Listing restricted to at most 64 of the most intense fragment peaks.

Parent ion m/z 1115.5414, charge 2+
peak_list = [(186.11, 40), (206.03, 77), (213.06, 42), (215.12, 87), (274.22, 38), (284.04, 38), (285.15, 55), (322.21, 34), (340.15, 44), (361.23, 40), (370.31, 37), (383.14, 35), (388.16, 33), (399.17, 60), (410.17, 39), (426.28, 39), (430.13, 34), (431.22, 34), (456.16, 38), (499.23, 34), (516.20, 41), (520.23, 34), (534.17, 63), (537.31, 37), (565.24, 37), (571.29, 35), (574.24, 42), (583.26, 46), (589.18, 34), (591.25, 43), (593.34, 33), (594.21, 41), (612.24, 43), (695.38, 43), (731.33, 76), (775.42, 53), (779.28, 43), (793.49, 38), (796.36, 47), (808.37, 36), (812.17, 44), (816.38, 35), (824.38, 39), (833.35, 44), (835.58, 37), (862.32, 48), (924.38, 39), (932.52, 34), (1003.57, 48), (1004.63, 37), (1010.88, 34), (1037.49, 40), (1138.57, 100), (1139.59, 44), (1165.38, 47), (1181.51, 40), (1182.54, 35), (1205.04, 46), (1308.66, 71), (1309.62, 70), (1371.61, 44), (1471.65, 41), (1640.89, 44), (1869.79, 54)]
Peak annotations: 1138.57 is y_9 | 1308.66 is y_11 | 1309.62 is y_11 13C | 1869.79 is y_15 | 796.36 is y_6 | 1139.59 is y_9 13C | 695.38 is y_5 | 1471.65 is y_12 | 186.11 is a_2 | 1037.49 is y_8 | 361.23 is b_3 | 924.38 is y_7 | 274.22 is y_2
Likeliest peptide: NVFPDWYGITLQTEEYVR
P(correct): 0.99
PTMs: none; Molecular formula: C104H148N24O31; Monoisotopic mass: 2229.0742 Da; Error: -2.7 ppm; Bonds covered: 9 of 17; From protein: Methyltransferase type 11 (Tery_1479, Q115Q6); Residues: 683-700; Observed mass: 2229.068 Da

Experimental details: Biological source: Trichodesmium erythraeum IMS101. Conditions of this sample: strain: IMS101. The protease used was trypsin. These spectra were measured on Orbitrap Fusion. Low-resolution MS/MS; allow 0.5 m/z on fragment masses.